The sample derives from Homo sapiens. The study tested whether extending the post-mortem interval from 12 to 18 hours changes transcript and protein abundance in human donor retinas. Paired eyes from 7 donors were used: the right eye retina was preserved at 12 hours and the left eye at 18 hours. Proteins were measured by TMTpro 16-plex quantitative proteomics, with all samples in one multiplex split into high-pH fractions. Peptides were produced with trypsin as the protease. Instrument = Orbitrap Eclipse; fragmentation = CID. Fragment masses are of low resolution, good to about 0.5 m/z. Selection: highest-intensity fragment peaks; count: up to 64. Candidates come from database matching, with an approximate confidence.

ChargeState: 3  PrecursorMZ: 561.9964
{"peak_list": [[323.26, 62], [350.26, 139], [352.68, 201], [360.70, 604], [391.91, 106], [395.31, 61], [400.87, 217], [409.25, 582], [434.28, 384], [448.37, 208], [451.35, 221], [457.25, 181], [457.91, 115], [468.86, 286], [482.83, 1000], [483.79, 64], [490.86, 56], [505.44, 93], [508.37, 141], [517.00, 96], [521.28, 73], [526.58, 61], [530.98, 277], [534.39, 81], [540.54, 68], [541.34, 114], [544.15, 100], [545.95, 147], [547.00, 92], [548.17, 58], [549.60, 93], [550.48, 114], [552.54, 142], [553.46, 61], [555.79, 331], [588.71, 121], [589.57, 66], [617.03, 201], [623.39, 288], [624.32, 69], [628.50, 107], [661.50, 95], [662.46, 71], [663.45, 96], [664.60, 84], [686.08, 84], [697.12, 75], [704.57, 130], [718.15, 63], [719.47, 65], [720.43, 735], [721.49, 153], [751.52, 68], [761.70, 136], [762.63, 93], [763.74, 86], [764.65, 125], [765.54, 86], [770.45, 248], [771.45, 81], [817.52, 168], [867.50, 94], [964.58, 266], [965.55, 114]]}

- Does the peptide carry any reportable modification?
  Yes, it bears a TMTpro tag on the N-terminus and a TMTpro tag on K9.

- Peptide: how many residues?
  9 residues.

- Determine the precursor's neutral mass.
  First m/z − 1.00728, then × 3: 1682.967 Da.

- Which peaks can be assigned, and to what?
  451.35 (y1 +K[TMTpro]); 508.37 (y2 +G); 623.39 (y3 +D); 720.43 (y4 +P); 360.70 (y4++); 867.50 (y5 +F); 434.28 (y5++); 490.86 (y6++ +L); 541.34 (b2 +[TMTpro]-VH); 817.52 (b4 +YL); 409.25 (b4++); 964.58 (b5 +F); 482.83 (b5++); 624.32 (y3 M+1); 721.49 (y4 M+1); 965.55 (b5 M+1)

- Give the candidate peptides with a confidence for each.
  [TMTpro]-VHYLFPDGK[TMTpro], 99%

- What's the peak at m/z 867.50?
  The peak at m/z 867.50 is the ion y5, which here means the last 5 residues (FPDGK), charge 1+.

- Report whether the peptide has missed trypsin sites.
  No site was missed.

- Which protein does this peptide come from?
  Protein DPCD (DPCD, Q9BVM2), residues 26 to 34.